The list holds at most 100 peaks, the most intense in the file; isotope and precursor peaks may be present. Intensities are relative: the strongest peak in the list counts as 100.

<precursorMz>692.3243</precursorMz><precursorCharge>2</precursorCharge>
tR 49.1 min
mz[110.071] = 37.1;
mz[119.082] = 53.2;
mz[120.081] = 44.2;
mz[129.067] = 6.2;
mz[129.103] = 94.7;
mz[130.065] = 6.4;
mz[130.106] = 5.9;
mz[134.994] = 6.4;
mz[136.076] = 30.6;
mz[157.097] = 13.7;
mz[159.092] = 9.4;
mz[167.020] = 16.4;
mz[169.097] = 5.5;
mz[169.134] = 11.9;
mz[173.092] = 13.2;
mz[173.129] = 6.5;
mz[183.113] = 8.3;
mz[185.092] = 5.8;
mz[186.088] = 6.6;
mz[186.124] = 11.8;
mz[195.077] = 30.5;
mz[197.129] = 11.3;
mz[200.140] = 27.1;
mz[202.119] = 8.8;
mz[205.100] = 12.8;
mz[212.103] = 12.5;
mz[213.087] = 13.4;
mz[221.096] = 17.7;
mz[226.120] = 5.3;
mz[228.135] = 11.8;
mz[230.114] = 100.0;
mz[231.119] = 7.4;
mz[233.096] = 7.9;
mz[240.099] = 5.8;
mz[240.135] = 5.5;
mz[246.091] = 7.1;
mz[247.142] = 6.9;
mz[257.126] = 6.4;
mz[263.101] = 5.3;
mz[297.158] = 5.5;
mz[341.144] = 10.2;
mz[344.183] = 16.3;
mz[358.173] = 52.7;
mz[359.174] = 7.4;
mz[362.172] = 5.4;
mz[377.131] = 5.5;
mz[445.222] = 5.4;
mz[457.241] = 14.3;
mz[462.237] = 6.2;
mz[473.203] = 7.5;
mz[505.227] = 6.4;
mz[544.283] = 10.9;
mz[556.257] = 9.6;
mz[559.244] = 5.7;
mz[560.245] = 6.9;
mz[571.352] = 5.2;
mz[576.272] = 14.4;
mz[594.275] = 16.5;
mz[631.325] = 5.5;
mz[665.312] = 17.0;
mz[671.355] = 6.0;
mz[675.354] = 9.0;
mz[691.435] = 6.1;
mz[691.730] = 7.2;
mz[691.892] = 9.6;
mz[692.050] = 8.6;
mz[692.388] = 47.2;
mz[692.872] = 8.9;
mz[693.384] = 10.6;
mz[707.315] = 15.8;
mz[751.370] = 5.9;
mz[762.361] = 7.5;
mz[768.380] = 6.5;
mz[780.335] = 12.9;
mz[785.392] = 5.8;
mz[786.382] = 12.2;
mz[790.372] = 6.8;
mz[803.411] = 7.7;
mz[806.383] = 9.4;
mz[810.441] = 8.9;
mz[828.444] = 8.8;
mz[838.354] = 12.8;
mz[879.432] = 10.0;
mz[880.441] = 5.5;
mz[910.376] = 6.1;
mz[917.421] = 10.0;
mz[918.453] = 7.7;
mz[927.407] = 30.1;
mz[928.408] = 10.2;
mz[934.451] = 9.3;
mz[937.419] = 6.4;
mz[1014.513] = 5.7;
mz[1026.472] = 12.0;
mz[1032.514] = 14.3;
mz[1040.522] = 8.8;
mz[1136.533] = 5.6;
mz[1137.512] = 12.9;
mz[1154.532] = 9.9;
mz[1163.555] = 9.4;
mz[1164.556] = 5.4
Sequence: TQQVFDAKNMMA (0.99)
Calculated mass: 1382.6323 Da; Precursor mass error: +1.3 ppm; Cleavages seen: 8 of 11; From protein: Tubulin beta chain (TUBB, P07437); Protein positions: 290-301; Observed mass: 1382.634 Da; Stretches of unproven order: T1-Q2, K8-N9, M11-A12
Fragment assignments:
b2	230.114
b3	358.173
Imm-F	120.081
y8	927.407
y2	221.096
y6	665.312
y5	594.275
b4	457.241
b9	1032.514
b2-17	213.087
y7	780.335
y10-17	1137.512
b2-18	212.103
y9	1026.472
b3-17	341.144
y8 isotope	928.408
y10	1154.532
b10	1163.555
a2	202.119
b2 isotope	231.119
b3 isotope	359.174
b7	790.372
y9-17^2	505.227
internal FDAK	462.237
y8-17	910.376
b9-18	1014.513
y10-18	1136.533
internal NMM	377.131
internal AKNM	445.222
b10 isotope	1164.556
internal VFD	362.172

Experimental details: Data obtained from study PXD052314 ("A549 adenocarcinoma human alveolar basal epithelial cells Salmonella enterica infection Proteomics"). Organisms in this study: Escherichia coli and Homo sapiens. A549 cells infected with Salmonella enterica; MAPP proteasome-peptide isolation, proteasome pull-down and whole-cell extract; trypsin digestion for shotgun; label-free LC-MS/MS on Orbitrap Exploris 480. Conditions of this sample: strain: A549; material: cells. No protease was used to prepare these peptides. Run on Orbitrap Exploris 480, fragmented with HCD.